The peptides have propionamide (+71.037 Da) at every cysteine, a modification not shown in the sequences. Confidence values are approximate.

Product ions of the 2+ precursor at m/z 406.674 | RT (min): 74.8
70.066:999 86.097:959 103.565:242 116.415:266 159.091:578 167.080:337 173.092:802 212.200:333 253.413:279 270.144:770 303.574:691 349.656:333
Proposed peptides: {"[-17.0265]-QMNWPPG": "fairly confident, 90%"}
PTMs: cyclisation to pyroglutamate on the N-terminus
Molecular formula: C37H49N9O10S
Intensity explained: 48%
Bond coverage: 2 of 6
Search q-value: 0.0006
Marked peaks: y2 +PG at 173.092; y3 +P at 270.144; immonium P at 70.066; immonium W at 159.091

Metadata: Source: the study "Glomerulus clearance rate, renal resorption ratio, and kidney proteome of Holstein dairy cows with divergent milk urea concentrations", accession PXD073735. The sample under study is from Bos taurus. Sample conditions: strain: German Holstein; material: kidney cortex and medulla; medium: total mixed ration, 15% crude protein. Digestion: trypsin. Instrument for these spectra: Q Exactive HF.